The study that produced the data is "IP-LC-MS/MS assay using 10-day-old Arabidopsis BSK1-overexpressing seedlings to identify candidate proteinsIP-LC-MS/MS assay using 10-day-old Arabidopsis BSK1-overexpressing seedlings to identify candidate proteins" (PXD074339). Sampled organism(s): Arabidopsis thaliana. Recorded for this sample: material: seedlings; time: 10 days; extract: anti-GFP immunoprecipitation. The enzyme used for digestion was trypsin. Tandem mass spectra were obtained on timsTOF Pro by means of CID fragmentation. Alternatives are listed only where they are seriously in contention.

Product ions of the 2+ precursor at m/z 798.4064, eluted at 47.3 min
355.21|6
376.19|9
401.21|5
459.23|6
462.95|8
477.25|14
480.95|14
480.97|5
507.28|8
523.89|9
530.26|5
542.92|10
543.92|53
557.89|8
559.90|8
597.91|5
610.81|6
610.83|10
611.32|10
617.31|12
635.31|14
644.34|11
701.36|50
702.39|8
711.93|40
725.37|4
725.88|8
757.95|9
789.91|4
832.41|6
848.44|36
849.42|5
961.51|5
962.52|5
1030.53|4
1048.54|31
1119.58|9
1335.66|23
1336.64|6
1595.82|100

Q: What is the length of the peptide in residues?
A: It contains 14 residues.

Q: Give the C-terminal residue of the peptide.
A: The residue is glutamine (Q).

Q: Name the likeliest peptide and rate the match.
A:
* FIDTASIFGHGRFQ (confident, 99%)

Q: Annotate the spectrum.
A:
b_3	376.19
int(IDTA)	401.21
b_4-H2O	459.23
y_4	507.28
b_5-H2O	530.26
y_11^2	610.81
b_6-H2O	617.31
b_6	635.31
y_5	644.34
y_6	701.36
b_13^2	725.37
y_8	961.51
y_8 13C	962.52
y_9-H2O	1030.53
y_9	1048.54
y_10	1119.58
y_12	1335.66
parent	1595.82

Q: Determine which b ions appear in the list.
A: b3, b6 and b13.

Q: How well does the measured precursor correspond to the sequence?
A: Referenced to the computed m/z of 798.4019, the error is +5.6 ppm.